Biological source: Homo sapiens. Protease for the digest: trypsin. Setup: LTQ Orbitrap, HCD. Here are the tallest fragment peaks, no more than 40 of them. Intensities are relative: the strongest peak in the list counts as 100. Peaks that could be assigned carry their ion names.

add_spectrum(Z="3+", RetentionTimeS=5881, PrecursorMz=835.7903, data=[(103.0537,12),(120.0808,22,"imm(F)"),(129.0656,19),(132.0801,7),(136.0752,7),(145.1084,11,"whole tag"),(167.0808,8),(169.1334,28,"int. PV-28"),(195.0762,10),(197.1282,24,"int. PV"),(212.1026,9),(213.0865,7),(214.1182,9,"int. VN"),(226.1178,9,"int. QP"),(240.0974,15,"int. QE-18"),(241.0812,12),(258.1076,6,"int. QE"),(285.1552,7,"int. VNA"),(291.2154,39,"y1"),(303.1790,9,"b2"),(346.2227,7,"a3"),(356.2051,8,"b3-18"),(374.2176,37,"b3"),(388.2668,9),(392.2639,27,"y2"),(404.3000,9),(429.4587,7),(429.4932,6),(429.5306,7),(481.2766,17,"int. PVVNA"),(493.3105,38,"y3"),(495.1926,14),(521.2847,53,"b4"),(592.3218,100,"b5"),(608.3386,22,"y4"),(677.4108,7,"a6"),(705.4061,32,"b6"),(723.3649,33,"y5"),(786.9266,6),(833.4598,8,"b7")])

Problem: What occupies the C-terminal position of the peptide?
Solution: Lysine, symbol K.

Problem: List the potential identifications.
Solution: (itraq4)-ASAFALQEQPVVNAVIDDTTK(itraq4)
Confidence: 0.99

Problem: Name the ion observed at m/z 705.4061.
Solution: m/z: 705.4061 | Ion: b6 | Description: the first 6 residues (ASAFAL), charge 1+

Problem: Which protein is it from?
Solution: Dihydrolipoyllysine-residue succinyltransferase component of 2-oxoglutarate dehydrogenase complex, mitochondrial (DLST, P36957), residues 287 to 307.

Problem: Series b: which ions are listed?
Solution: b2, b3, b4, b5, b6 and b7.